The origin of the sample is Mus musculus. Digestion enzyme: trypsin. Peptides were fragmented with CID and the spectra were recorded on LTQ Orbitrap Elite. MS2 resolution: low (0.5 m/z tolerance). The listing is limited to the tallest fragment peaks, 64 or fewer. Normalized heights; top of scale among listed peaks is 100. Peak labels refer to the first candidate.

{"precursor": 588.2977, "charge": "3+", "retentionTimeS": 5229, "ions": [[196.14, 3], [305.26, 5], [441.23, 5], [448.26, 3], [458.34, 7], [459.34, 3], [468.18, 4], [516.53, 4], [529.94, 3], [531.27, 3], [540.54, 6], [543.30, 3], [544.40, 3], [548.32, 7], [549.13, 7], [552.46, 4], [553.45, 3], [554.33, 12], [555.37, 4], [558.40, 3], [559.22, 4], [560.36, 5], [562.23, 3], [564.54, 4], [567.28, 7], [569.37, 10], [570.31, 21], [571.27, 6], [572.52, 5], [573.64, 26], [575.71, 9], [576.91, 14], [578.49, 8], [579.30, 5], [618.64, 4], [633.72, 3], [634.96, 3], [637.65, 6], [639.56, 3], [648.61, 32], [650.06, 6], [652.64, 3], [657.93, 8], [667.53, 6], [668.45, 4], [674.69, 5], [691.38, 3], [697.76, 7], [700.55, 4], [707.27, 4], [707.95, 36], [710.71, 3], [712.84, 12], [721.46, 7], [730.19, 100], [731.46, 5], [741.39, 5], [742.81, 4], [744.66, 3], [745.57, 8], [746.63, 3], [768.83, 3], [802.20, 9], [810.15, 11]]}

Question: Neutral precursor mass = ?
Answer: M = (m/z − 1.00728) × 3 = 1761.871 Da.

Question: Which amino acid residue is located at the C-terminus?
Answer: R, that is, arginine.

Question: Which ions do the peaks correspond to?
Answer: y3+ at 441.23; y4+ at 554.33; y5+ at 667.53; y11++ at 648.61; y12++ at 730.19; y13++ at 810.15; b3+ at 468.18; y4+ iso1 at 555.37

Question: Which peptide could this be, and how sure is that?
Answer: [Carbamidomethyl]-SC[Carbamidomethyl]YLSSLDLLLEHR
Match confidence: fairly high
Not ruled out: none found

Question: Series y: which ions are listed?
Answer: y3, y4, y5, y11, y12 and y13.